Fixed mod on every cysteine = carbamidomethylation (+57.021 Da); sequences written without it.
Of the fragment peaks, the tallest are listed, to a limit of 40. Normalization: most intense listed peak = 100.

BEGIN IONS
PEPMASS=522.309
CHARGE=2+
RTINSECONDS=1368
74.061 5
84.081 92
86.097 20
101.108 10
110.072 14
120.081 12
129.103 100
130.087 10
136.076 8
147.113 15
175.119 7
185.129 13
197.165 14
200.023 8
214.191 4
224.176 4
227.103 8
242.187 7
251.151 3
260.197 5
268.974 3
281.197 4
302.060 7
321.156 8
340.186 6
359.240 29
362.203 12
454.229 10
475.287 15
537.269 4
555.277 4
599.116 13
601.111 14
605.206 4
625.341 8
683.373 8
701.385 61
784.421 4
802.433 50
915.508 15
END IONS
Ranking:
1. KITPELNTK | high, 99%
Modifications: none | Calculated mass: 1042.6023 Da | Explained intensity: 71% | Residues the ladder does not order: P4-E5, N7-T8
Matched peaks:
129.103	y1-H2O
84.081	K-NH3 immonium
701.385	y6
802.433	y7
86.097	L/I immonium
915.508	y8
475.287	y4
147.113	y1
362.203	y3
130.087	y1-NH3
454.229	int(PELN)
101.108	a1
683.373	y6-H2O
242.187	b2
340.186	int(PEL)
74.061	T immonium
784.421	y7-H2O
555.277	int(PELNT)
214.191	a2
224.176	b2-H2O

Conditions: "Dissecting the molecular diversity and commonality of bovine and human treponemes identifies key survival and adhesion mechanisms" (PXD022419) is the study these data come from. Sample conditions: organism: Treponema phagedenis; material: cell pellet. Proteins were proteolysed with trypsin. Acquired on Q Exactive.